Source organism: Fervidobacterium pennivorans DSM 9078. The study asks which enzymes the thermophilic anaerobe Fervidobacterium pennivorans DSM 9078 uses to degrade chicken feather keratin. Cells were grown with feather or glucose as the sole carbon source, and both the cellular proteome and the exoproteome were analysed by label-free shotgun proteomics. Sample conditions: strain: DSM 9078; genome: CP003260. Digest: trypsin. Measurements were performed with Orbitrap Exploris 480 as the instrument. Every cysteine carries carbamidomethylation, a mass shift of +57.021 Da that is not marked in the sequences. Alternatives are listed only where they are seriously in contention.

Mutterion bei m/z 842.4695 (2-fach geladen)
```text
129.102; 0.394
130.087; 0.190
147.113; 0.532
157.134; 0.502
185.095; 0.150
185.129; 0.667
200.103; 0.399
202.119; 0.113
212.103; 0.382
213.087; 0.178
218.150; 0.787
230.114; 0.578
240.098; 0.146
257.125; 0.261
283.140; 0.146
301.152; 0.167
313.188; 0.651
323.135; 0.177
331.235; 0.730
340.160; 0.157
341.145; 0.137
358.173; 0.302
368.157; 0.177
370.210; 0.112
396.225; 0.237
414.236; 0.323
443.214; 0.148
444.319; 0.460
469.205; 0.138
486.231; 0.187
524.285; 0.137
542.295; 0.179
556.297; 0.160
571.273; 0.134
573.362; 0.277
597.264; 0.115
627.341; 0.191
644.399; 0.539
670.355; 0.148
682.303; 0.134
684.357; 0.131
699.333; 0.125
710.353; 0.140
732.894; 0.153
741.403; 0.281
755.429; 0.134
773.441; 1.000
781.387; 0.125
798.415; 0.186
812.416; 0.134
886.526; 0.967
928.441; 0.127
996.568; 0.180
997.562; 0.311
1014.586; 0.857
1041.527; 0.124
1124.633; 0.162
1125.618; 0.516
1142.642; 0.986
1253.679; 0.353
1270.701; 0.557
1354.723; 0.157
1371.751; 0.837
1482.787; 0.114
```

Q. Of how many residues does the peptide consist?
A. Its length is 15 residues.

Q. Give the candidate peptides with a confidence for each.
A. IAQTQQQIEAEILAK
Conf.: 99%

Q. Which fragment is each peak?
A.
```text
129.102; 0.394 y1-H2O
130.087; 0.190 y1-NH3
147.113; 0.532 y1
157.134; 0.502 a2
185.095; 0.150 ?
185.129; 0.667 b2
200.103; 0.399 internal AQ
202.119; 0.113 internal QT-CO
212.103; 0.382 internal QT-H2O
213.087; 0.178 ?
218.150; 0.787 y2
230.114; 0.578 internal QT
240.098; 0.146 ?
257.125; 0.261 internal QQ
283.140; 0.146 internal AQT-H2O
301.152; 0.167 internal AQT
313.188; 0.651 b3
323.135; 0.177 ?
331.235; 0.730 y3
340.160; 0.157 internal QTQ-H2O
341.145; 0.137 ?
358.173; 0.302 internal QTQ
368.157; 0.177 ?
370.210; 0.112 internal QQI
396.225; 0.237 b4-H2O
414.236; 0.323 b4
443.214; 0.148 internal IEAE
444.319; 0.460 y4
469.205; 0.138 ?
486.231; 0.187 internal QTQQ
524.285; 0.137 b5-H2O
542.295; 0.179 b5
556.297; 0.160 ?
571.273; 0.134 ?
573.362; 0.277 y5
597.264; 0.115 ?
627.341; 0.191 y11-NH3 2+
644.399; 0.539 y6
670.355; 0.148 b6
682.303; 0.134 ?
684.357; 0.131 ?
699.333; 0.125 ?
710.353; 0.140 ?
732.894; 0.153 ?
741.403; 0.281 y13-H2O 2+
755.429; 0.134 y7-H2O
773.441; 1.000 y7
781.387; 0.125 b7-NH3
798.415; 0.186 b7
812.416; 0.134 ?
886.526; 0.967 y8
928.441; 0.127 ?
996.568; 0.180 y9-H2O
997.562; 0.311 y9-NH3
1014.586; 0.857 y9
1041.527; 0.124 ?
1124.633; 0.162 y10-H2O
1125.618; 0.516 y10-NH3
1142.642; 0.986 y10
1253.679; 0.353 y11-NH3
1270.701; 0.557 y11
1354.723; 0.157 y12-NH3
1371.751; 0.837 y12
1482.787; 0.114 y13-NH3
```

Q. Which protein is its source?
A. Outer membrane protein (Ferpe_0327, H9UAC5), residues 89 to 103.

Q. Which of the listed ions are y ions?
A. y1, y2, y3, y4, y5, y6, y7, y8, y9, y10, y11 and y12.